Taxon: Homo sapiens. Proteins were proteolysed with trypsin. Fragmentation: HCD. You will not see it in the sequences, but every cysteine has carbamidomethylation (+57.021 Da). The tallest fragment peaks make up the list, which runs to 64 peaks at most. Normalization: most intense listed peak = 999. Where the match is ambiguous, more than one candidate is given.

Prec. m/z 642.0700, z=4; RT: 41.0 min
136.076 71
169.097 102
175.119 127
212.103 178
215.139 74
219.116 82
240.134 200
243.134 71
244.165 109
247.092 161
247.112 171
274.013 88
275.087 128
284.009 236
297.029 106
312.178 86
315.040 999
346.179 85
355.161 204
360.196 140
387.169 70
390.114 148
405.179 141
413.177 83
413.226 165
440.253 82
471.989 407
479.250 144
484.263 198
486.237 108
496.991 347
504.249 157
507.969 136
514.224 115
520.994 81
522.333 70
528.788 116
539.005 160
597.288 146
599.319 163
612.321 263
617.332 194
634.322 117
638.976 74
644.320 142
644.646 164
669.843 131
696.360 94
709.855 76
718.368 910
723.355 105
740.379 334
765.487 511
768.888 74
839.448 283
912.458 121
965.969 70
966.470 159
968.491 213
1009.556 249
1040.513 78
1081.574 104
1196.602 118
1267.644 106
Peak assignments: [(718.368, "y13^2"), (740.379, "y6"), (839.448, "y7"), (612.321, "y5"), (968.491, "y8"), (355.161, "internal PAAD"), (240.134, "b3-18"), (484.263, "y4"), (617.332, "b6"), (212.103, "internal PN"), (247.112, "internal VM[Oxidation]"), (413.226, "y3"), (599.319, "b6-18"), (966.470, "y18-17^2"), (504.249, "b5"), (597.288, "internal PAADLE"), (479.250, "y13^3"), (405.179, "b4"), (360.196, "internal M[Oxidation]VL"), (669.843, "y12^2"), (175.119, "y1"), (1196.602, "y10"), (634.322, "y11^2"), (514.224, "internal PNSNT"), (486.237, "b5-18"), (1267.644, "y11"), (723.355, "y6-17"), (1081.574, "y9"), (169.097, "internal PA"), (312.178, "y2"), (346.179, "internal VM[Oxidation]V"), (413.177, "internal PNSN"), (219.116, "internal VM[Oxidation]-28"), (440.253, "b5-64"), (709.855, "y13-17^2"), (215.139, "internal LE-28"), (768.888, "y14^2"), (243.134, "internal LE"), (965.969, "y18-18^2"), (387.169, "b4-18")]
Leading candidate: ASVM[Oxidation]VLPNSNTPAADLEVQQATHR
Assignment confidence: secure, 99%
PTMs: oxidation on M4
Molecular formula: C107H177N33O38S
Monoisotopic mass: 2564.2653 Da
Cleavages seen: 17 of 23
Neutral mass: 2564.251 Da
Order taken from the database: A1-M4, P7-N10